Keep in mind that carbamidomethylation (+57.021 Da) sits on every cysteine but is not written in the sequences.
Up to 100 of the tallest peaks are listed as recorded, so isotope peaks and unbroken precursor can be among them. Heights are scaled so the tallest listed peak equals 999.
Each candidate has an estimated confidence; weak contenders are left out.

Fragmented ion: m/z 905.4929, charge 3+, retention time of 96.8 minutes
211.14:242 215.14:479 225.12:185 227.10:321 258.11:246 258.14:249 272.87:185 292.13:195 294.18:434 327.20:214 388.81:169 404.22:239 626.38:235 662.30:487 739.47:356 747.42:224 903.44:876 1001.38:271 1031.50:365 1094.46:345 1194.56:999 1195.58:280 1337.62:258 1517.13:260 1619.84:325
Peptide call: VVGGISLLVNGSPITLYQIQEEQEK (high, 90%)
PTMs: none; Molecular formula: C121H200N30O40; Bond coverage: 6 of 24; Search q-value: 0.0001
Fragment matches: 211.14 (internal PI), 215.14 (internal IT), 258.11 (internal QE), 258.14 (y2-H2O), 292.13 (internal YQ), 327.20 (internal LVN), 626.38 (b7), 662.30 (y5), 739.47 (b8), 903.44 (y7), 1031.50 (y8), 1194.56 (y9)

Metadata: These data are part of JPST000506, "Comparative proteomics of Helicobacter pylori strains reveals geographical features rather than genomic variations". Sample conditions: organism: Helicobacter pylori. enzyme=trypsin.